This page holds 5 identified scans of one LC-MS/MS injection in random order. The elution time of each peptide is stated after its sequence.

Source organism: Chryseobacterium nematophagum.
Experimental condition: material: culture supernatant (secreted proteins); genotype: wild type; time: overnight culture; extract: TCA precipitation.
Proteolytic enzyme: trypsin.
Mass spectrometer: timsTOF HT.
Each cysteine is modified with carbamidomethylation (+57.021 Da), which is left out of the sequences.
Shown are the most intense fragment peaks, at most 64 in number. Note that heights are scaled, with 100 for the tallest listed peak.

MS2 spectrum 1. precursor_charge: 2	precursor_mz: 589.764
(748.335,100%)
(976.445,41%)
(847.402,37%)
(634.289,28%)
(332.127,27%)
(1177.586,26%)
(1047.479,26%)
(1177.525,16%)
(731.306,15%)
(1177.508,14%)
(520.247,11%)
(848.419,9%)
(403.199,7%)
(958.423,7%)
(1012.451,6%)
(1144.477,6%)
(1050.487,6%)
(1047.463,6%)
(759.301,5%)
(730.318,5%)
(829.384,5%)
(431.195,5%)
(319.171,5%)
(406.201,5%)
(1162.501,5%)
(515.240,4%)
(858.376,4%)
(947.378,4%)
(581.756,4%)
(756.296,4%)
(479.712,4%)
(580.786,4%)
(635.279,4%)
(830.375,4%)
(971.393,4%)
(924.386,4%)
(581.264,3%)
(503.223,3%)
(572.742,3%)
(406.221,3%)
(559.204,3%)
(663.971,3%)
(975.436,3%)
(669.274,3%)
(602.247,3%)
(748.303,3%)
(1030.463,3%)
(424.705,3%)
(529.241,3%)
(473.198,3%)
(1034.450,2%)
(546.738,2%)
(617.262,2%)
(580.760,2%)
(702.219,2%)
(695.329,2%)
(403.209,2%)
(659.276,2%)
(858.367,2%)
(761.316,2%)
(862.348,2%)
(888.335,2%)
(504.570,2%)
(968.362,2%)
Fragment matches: 319.171 is y3 | 406.201 is y4 | 520.247 is y5 | 634.289 is y6 | 748.335 is y7 | 847.402 is y8 | 976.445 is y9 | 1047.479 is y10 | 332.127 is b3 | 431.195 is b4 | 659.276 is b6 | 947.378 is b9 | 503.223 is y5-NH3 | 617.262 is y6-NH3 | 730.318 is y7-H2O | 731.306 is y7-NH3 | 829.384 is y8-H2O | 830.375 is y8-NH3 | 958.423 is y9-H2O | 1030.463 is y10-NH3 | 515.240 is y10-H2O 2+ | 756.296 is b7-NH3 | 403.199 is a4 | 580.760 is precursor-H2O 2+ | 581.264 is precursor-H2O 2+ iso1
Peptide call: MAEVNNNSSGR (prob. 99%)
Elution time: 17.3 minutes

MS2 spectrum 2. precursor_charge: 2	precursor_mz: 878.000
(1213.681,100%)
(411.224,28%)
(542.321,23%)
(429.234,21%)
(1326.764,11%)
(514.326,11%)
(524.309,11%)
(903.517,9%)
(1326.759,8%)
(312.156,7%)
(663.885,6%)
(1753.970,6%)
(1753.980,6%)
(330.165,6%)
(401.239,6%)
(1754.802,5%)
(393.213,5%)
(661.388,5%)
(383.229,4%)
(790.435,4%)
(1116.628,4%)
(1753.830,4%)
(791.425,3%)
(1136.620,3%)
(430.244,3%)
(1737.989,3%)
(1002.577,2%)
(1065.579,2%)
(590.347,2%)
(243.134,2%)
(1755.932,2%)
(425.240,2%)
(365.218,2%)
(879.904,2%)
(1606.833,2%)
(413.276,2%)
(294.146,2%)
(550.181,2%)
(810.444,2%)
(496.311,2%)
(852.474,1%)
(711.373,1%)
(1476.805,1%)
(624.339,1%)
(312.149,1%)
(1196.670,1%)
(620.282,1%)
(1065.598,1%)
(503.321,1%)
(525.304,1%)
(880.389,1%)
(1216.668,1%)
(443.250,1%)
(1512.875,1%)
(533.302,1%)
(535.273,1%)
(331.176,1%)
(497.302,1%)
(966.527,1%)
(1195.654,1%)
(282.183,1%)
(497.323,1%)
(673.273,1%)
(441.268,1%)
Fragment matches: 503.321 is y5 | 590.347 is y6 | 661.388 is y7 | 790.435 is y8 | 903.517 is y9 | 1002.577 is y10 | 1116.628 is y11 | 1213.681 is y12 | 1326.764 is y13 | 663.885 is y13 2+ | 1512.875 is y15 | 243.134 is b2 | 330.165 is b3 | 429.234 is b4 | 542.321 is b5 | 852.474 is b8 | 443.250 is y9-H2O 2+ | 1195.654 is y12-H2O | 1196.670 is y12-NH3 | 312.156 is b3-H2O | 411.224 is b4-H2O | 524.309 is b5-H2O | 401.239 is a4 | 514.326 is a5 | 413.276 is LSVI internal | 624.339 is PNVIEA internal
Peptide call: ELSVIPNVIEASVISGK (prob. 99%)
Elution time: 57.9 minutes

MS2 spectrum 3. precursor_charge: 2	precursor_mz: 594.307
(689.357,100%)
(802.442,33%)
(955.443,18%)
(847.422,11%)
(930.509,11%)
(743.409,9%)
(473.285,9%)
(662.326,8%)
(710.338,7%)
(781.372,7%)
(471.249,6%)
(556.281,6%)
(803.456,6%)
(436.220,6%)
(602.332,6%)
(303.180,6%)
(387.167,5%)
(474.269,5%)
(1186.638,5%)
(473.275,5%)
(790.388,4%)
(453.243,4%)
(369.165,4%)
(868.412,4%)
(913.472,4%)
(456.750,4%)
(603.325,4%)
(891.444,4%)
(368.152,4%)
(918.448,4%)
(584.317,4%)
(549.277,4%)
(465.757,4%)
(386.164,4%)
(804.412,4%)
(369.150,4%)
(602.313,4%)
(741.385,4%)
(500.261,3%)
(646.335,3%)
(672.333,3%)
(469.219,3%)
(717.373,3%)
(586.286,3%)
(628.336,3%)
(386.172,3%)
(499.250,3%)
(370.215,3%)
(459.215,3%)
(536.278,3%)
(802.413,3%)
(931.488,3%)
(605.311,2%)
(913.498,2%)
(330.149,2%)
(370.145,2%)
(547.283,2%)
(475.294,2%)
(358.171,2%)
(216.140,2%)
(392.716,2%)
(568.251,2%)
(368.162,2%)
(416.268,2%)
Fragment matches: 303.180 is y2 | 416.268 is y3 | 473.285 is y4 | 602.332 is y5 | 689.357 is y6 | 802.442 is y7 | 930.509 is y8 | 465.757 is y8 2+ | 386.164 is b4 | 499.250 is b5 | 586.286 is b6 | 584.317 is y5-H2O | 672.333 is y6-NH3 | 392.716 is y7-H2O 2+ | 913.472 is y8-NH3 | 456.750 is y8-H2O 2+ | 368.152 is b4-H2O | 369.150 is b4-NH3 | 868.412 is b9-NH3
Peptide call: EGAQISEGIQR (prob. 99%)
Elution time: 23.9 minutes

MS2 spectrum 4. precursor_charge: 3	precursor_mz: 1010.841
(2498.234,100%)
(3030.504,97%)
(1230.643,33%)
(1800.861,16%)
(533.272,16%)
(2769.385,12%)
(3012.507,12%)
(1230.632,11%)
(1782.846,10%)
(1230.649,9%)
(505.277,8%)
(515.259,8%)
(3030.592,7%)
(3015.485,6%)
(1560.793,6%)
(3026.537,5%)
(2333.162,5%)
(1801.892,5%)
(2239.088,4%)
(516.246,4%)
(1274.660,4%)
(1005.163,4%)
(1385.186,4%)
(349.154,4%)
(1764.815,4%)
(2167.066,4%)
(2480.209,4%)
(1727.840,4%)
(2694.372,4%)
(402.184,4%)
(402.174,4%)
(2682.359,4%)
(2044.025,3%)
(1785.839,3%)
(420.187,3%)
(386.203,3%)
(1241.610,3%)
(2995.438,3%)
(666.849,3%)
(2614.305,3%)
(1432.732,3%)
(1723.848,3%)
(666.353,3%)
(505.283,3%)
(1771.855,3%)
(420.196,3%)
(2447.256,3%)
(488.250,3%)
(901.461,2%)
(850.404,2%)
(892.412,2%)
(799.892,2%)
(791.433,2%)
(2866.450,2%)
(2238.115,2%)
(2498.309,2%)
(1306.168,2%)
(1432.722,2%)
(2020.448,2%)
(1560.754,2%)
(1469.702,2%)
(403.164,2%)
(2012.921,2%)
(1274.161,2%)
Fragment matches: 791.433 is y7 | 1230.643 is y11 | 666.353 is y12 2+ | 1432.732 is y13 | 1560.793 is y14 | 1723.848 is y15 | 2167.066 is y18 | 2238.115 is y19 | 2498.234 is y21 | 1306.168 is y22 2+ | 2682.359 is y23 | 2769.385 is y24 | 1385.186 is y24 2+ | 349.154 is b3 | 420.187 is b4 | 533.272 is b5 | 799.892 is b13 2+ | 850.404 is b14 2+ | 1800.861 is b15 | 2012.921 is b17 | 2480.209 is y21-H2O | 2866.450 is y25-NH3 | 402.174 is b4-H2O | 403.164 is b4-NH3 | 515.259 is b5-H2O | 516.246 is b5-NH3 | 1782.846 is b15-H2O | 892.412 is b15-NH3 2+ | 505.277 is a5 | 1005.163 is precursor-NH3 3+ | 3030.504 is precursor | 386.203 is NSAL internal
Peptide call: FNSALPYAEKWYQTTPDNLEAVMTLK (prob. 99%)
Elution time: 57.6 minutes

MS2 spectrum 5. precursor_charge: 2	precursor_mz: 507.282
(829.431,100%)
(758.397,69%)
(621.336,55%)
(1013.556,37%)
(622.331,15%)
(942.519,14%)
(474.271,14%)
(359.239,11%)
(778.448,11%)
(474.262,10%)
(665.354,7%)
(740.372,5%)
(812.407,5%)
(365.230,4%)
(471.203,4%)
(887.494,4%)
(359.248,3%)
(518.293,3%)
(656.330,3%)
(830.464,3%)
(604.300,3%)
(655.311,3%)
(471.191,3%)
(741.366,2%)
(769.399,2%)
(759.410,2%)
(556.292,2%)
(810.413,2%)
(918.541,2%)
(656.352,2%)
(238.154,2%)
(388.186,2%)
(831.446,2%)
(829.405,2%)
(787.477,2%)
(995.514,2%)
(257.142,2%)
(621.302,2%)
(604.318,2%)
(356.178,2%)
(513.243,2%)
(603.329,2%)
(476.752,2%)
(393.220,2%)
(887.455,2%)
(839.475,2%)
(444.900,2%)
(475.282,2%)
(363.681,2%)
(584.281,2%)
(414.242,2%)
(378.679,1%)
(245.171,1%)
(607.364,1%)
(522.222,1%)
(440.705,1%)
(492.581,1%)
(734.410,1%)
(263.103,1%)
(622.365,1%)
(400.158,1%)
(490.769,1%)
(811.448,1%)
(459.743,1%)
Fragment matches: 359.239 is y3 | 474.271 is y4 | 621.336 is y5 | 758.397 is y6 | 829.431 is y7 | 942.519 is y8 | 393.220 is b4 | 655.311 is b6 | 603.329 is y5-H2O | 604.318 is y5-NH3 | 740.372 is y6-H2O | 741.366 is y6-NH3 | 812.407 is y7-NH3 | 238.154 is b3-H2O | 365.230 is a4 | 1013.556 is precursor | 263.103 is FD internal | 513.243 is HFDI internal
Peptide call: AIAHFDIAR (prob. 99%)
Elution time: 30.2 minutes